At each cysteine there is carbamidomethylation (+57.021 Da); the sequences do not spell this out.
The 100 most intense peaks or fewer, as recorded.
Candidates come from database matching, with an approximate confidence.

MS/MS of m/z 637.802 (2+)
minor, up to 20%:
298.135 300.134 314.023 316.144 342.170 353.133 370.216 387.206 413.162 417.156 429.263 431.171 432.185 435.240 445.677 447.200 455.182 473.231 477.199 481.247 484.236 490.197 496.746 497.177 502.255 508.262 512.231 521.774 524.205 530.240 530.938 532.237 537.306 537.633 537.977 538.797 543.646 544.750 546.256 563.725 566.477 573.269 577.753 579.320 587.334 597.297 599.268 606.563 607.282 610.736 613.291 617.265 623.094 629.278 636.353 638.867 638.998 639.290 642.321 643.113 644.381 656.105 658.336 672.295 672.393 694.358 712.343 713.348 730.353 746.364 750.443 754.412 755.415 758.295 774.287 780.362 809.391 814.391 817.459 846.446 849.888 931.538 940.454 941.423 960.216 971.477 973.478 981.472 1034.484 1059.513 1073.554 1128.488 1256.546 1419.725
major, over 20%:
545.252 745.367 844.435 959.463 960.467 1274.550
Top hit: DSIDVSIPGEDK
Assignment confidence: firm, 99%
Molecular formula: C53H87N13O23
Monoisotopic mass: 1273.6038 Da
Share of listed intensity explained: 47%
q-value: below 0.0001
Source protein: Uncharacterized protein (PDIGIT_LOCUS14727, A0A9W4UT20)
Position in protein: 79-90
Protein's organism: Periconia digitata
Observed mass: 1273.589 Da
Residues whose order the peaks leave open: D1-I3, P8-D11
Assignments:
298.135,b3-H2O
316.144,b3
413.162,b4-H2O
431.171,b4
512.231,b5-H2O
530.240,b5
545.252,y5
546.256,y5 M+1
599.268,b6-H2O
617.265,b6
658.336,y6
712.343,b7-H2O
730.353,b7
745.367,y7
746.364,y7 M+1
809.391,b8-H2O
844.435,y8
959.463,y9
960.467,y9 M+1
1128.488,b11

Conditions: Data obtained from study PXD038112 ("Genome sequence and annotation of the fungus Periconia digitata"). This sample is of Periconia digitata origin. Sample details: strain: Y3 (CNCM I-4278); material: mycelium. Enzyme used for proteolysis: trypsin. Instrument used: timsTOF Pro.